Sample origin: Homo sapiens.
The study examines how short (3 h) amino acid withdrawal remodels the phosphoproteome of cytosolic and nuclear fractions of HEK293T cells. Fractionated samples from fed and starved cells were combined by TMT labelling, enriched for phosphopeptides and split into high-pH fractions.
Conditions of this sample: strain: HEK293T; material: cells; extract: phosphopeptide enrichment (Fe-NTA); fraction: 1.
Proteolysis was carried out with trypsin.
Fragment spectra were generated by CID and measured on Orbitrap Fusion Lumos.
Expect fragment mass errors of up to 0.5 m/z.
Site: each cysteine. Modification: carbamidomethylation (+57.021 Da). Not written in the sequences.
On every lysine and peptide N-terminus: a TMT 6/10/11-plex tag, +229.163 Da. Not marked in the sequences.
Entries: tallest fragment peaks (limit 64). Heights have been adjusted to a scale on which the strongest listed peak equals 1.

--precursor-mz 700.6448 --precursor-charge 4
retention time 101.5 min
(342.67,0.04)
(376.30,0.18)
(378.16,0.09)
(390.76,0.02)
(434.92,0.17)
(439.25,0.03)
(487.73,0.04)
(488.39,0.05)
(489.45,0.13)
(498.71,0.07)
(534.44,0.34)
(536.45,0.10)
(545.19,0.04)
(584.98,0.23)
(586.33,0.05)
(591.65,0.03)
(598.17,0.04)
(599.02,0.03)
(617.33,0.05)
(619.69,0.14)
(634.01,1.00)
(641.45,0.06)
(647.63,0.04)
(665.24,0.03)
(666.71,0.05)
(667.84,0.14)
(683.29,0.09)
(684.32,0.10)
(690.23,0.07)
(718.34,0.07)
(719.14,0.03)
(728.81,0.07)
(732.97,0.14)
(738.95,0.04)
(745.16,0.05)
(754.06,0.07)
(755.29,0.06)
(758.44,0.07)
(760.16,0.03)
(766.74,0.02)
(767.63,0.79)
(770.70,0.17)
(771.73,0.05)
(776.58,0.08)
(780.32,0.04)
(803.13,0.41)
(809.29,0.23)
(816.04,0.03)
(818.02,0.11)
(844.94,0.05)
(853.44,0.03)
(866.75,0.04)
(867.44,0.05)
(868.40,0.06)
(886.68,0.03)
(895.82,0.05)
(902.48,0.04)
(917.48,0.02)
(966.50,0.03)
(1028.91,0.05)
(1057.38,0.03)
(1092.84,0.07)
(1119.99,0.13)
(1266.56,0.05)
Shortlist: {"AAALQALQAQAPTS[Phospho]PPPPPPPLK": "95%"}
Mods: phosphorylation on S14 | Molecular formula: C120[13C]8H210N29[15N]2O36P | Calculated monoisotopic mass: 2798.5501 Da | Error: -0.0 ppm | Bonds covered: 14 of 22 | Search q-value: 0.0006 | Organism: Homo sapiens | Neutral mass: 2798.550 Da | Order taken from the database: A1-Q5, P12-T13
Annotated peaks: {"634.01": "b11++", "767.63": "y12++ or b14-H3PO4++", "803.13": "y13++", "534.44": "b9++", "584.98": "y9++", "376.30": "y1", "434.92": "b7++", "619.69": "y10-H3PO4++", "732.97": "b13++", "489.45": "y2", "818.02": "y14-H3PO4++", "536.45": "y8++", "684.32": "b5", "378.16": "b6++", "683.29": "y4", "754.06": "y13-H3PO4++", "868.40": "b7", "586.33": "y3", "1266.56": "b11", "902.48": "y15++", "853.44": "y15-H3PO4++", "966.50": "y16++", "816.04": "b15-H3PO4++", "917.48": "y16-H3PO4++"}